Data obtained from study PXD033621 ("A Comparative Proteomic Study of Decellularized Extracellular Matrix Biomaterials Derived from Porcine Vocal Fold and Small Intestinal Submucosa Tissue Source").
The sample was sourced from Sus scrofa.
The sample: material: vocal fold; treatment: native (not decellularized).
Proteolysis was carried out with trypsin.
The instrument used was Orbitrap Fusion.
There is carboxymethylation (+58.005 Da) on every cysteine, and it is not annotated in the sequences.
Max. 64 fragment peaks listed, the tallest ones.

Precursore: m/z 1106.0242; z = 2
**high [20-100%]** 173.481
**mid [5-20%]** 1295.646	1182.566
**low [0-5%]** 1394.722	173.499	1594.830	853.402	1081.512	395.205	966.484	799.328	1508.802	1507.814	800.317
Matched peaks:
* 395.205 = y3
* 799.328 = b9-H2O
* 800.317 = b9-NH3
* 853.402 = y7
* 966.484 = y8
* 1081.512 = y9
* 1182.566 = y10
* 1295.646 = y11
* 1394.722 = y12
* 1507.814 = y13
* 1594.830 = y14
Proposed peptide: GGSDNDASLVITDLTLEDYGR, high, 90%
Modifications: none | Formula: C92H147N25O38 | Calculated mass: 2210.0339 Da | Error: -0.0 ppm | Bonds covered: 9 of 20 | Protein: Hyaluronan and proteoglycan link protein 1 (HAPLN1, P10859) | Protein's organism: Sus scrofa